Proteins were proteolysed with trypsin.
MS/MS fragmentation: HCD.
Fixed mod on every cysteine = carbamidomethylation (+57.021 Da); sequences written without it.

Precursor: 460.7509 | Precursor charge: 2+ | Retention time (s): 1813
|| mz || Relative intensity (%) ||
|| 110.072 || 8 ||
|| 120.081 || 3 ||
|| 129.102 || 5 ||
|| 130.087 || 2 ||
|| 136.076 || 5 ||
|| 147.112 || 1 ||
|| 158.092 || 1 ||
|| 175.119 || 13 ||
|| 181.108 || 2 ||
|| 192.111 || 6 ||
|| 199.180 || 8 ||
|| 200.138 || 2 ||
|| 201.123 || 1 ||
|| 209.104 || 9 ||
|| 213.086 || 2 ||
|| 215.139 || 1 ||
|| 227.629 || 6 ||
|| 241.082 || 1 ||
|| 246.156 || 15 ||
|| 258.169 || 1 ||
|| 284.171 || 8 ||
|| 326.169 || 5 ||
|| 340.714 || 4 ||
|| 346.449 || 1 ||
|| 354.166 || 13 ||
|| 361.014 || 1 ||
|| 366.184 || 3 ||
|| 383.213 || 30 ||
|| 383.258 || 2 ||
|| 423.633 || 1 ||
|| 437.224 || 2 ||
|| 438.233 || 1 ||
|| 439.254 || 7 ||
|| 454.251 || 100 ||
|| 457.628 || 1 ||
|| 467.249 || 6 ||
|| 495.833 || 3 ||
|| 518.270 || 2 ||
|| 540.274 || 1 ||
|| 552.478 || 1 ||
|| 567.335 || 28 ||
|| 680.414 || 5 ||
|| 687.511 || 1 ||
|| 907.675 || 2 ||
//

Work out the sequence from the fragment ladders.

Converting the precursor at m/z 460.7509 (2+) to neutral mass gives 919.487 Da.

y ladder (C-terminus first), start = water + proton (19.018):
y1 175.119: +156.101 = R
y2 246.156: +71.037 = A
y3 383.213: +137.057 = H
y4 454.251: +71.038 = A
y5 567.335: +113.084 = L/I
y6 680.414: +113.079 = L/I
From the final y ion to the full peptide (MH+): 240.08 = a gap, not read here

b ladder, starting at 1.007 for a proton, read from the N-terminus:
b? 241.082: +240.075 = a gap, not read here
b? 354.166: +113.084 = L/I
b? 467.249: +113.083 = L/I

The steps fix [240.075]LLAHAR, where a mass stands for residues that they leave open. Leu and Ile weigh the same, so both are written L.

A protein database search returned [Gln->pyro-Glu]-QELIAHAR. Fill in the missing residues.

Gap 240.075 -> [Gln->pyro-Glu]-QE (240.075)
Its calculated mass is 919.488 Da, and the precursor gives 919.487.

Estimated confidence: 99%
Matched peaks: 175.119 [y1], 246.156 [y2], 383.213 [y3], 454.251 [y4], 227.629 [y4^2], 567.335 [y5], 284.171 [y5^2], 680.414 [y6], 340.714 [y6^2], 241.082 [b2], 354.166 [b3], 467.249 [b4], 158.092 [y1-17], 366.184 [y3-17], 437.224 [y4-17], 213.086 [a2], 326.169 [a3], 439.254 [a4], 181.108 [internal-AH-28], 209.104 [internal-AH], 110.072 [imm. H]